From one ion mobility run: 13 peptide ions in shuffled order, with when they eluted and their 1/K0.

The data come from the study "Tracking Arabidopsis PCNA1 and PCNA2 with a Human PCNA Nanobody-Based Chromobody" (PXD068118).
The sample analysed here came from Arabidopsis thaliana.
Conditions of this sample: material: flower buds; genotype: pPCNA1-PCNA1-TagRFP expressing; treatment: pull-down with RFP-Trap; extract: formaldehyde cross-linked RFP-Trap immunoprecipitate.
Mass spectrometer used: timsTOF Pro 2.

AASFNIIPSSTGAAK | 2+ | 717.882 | 44.1 min | 0.998
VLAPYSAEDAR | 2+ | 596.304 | 21.5 min | 0.944
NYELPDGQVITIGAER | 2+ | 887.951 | 56.0 min | 1.095
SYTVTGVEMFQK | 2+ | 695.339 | 44.7 min | 0.977
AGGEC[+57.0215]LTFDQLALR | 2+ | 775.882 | 57.5 min | 0.999
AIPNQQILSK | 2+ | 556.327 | 25.0 min | 0.876
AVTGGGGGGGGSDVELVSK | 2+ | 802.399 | 20.8 min | 1.027
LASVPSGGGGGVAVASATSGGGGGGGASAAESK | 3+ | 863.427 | 26.0 min | 1.130
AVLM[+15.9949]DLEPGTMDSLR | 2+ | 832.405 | 53.7 min | 1.087
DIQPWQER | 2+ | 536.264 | 24.7 min | 0.857
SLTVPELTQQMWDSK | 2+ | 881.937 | 65.9 min | 1.115
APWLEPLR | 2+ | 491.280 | 49.9 min | 0.819
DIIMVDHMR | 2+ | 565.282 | 34.7 min | 0.900